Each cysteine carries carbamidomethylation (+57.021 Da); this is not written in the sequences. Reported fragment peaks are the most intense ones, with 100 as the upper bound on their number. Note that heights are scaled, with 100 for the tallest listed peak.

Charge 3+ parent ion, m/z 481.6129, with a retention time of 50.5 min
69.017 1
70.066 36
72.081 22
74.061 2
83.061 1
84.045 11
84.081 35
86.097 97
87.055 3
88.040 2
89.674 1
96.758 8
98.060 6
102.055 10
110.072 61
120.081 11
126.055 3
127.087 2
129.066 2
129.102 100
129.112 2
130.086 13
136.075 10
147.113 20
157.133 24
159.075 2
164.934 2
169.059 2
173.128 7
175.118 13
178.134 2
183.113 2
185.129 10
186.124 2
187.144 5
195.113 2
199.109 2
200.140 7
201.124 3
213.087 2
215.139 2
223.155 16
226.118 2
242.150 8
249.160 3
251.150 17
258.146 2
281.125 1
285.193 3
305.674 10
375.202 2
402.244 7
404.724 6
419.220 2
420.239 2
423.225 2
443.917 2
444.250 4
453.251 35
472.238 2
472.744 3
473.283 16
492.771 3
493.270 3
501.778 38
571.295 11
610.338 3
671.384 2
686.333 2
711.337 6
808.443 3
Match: LAGAKPPPTHAINR (prob. 99%)
Formula: C64H107N21O17
Calculated mass: 1441.8154 Da
Precursor mass error: +1.0 ppm
Share of listed intensity explained: 57%
Bond coverage: 10 of 13
Stretches of unproven order: A4-K5, P8-T9, I12-N13
What each peak is: 70.066 (imm P); 74.061 (imm T); 84.081 (imm K-NH3); 86.097 (imm L/I); 87.055 (imm N); 110.072 (imm H); 129.066 (internal AG); 129.112 (imm R); 157.133 (a2); 175.118 (y1); 185.129 (b2); 195.113 (internal PP); 199.109 (internal PT); 200.140 (internal AK); 242.150 (b3); 305.674 (y5++); 402.244 (y3); 404.724 (y7++); 420.239 (y12+++); 443.917 (y13+++); 444.250 (y13+++ iso1); 453.251 (y8++); 473.283 (y4); 492.771 (y9-H2O++); 493.270 (y9-H2O++ iso1); 501.778 (y9++); 610.338 (y5); 808.443 (y7)

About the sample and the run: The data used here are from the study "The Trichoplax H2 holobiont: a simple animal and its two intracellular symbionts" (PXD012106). Biological source: Trichoplax sp. H2. Metaproteomics of whole Trichoplax H2 animals hosting two intracellular bacterial symbionts. Pooled samples of 10 or 30 individuals were analysed to characterise symbiont physiology. No experimental contrast between conditions is designed. Sample details: material: whole animals. Digestion protease: trypsin. Acquisition details: instrument Q Exactive, fragmentation HCD.